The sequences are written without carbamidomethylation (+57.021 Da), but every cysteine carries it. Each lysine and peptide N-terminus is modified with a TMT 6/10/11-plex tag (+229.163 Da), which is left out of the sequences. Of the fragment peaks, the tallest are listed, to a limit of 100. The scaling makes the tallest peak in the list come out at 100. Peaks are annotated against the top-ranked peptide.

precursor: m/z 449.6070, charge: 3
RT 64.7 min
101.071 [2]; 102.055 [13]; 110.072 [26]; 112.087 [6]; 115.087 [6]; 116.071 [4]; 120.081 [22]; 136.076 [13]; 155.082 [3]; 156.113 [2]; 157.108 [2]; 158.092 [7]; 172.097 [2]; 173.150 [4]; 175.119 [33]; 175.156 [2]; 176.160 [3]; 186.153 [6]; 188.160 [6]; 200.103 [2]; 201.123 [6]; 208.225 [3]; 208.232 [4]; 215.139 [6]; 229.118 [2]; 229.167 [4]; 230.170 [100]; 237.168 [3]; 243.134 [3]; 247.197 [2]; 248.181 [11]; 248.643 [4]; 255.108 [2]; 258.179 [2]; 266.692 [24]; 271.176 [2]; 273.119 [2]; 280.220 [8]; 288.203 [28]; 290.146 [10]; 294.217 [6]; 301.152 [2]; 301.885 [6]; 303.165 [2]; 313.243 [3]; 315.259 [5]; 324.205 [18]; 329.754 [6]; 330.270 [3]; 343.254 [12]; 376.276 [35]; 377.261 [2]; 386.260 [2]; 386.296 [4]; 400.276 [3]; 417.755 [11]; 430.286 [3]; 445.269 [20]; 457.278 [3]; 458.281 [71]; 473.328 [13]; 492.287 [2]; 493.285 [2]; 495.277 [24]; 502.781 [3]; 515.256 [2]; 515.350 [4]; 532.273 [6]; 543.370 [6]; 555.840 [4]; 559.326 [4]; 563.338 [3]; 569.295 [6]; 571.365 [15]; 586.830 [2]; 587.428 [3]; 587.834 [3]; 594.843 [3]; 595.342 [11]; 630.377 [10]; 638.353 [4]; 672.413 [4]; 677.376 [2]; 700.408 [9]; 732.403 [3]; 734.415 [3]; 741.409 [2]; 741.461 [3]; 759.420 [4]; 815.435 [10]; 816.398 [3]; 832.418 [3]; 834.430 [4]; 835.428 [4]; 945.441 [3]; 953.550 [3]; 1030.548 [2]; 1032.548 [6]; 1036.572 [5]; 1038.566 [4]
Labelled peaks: y1 +K (376.276), y2²⁺ +R (266.692), y3²⁺ +D (324.205), y5²⁺ +LE (445.269), y6²⁺ +D (502.781), b1 +I (343.254), b2 +D (458.281), b3 +L (571.365), b4 +E (700.408), b5 +D (815.435), y2-NH3 (515.350), y2-NH3²⁺ (258.179), y3-NH3 (630.377), y4-NH3 (759.420), a1 (315.259), a2 (430.286), a3 (543.370), a4 (672.413), immonium E (102.055), immonium R-NH3 (112.087), tag ion (230.170)
First choice: IDLEDRK (0.99)
Formula: C53[13C]8H105N13[15N]2O18; Precursor mass error: +1.5 ppm; Cleavages seen: 6 of 6; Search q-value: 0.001; Source protein: Ras-related protein Rab-7b (Rab7b, Q8VEA8); Residues: 126-132; Stretches of unproven order: none

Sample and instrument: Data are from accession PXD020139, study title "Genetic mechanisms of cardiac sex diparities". Organism: Mus musculus. The study examines sex differences in mouse heart proteomes across the genetically diverse Collaborative Cross founder strains, in four core genotypes mice separating hormonal from chromosomal effects, and in embryonic day 9.5 hearts. Adult hearts were quantified with TMT 10-plex sets mixing sexes and strains or genotypes; embryonic hearts were analysed label-free. Recorded for this sample: material: heart; mixed conditions: sexes and strains or genotypes in one TMT set; fraction: 3. Digestion of the proteins employed trypsin. Note that the data were acquired on Q Exactive HF with HCD fragmentation.